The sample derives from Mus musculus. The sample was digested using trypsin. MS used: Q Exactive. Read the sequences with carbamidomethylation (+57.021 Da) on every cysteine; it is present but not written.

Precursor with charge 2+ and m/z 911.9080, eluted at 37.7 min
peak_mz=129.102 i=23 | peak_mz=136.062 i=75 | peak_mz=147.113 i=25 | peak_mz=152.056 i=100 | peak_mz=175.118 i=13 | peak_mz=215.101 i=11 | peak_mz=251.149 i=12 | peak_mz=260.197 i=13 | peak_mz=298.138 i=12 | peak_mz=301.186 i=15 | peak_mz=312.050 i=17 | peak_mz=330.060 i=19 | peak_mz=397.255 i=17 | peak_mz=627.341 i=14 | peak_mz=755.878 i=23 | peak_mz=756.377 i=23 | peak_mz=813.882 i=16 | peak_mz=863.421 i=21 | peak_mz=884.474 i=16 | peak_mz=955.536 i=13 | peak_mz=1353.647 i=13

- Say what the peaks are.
  y1-H2O 129.102, y1 147.113, b2 215.101, y2 260.197, y3 397.255, y5 627.341, y13-H3PO4(2+) 755.878, y6 756.377, y7 884.474, y8 955.536

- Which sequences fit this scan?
  VDLS(ph)DEEAKETEHLK (0.99)

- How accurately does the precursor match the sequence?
  By calculation the m/z is 911.9090, which means an error of -1.0 ppm.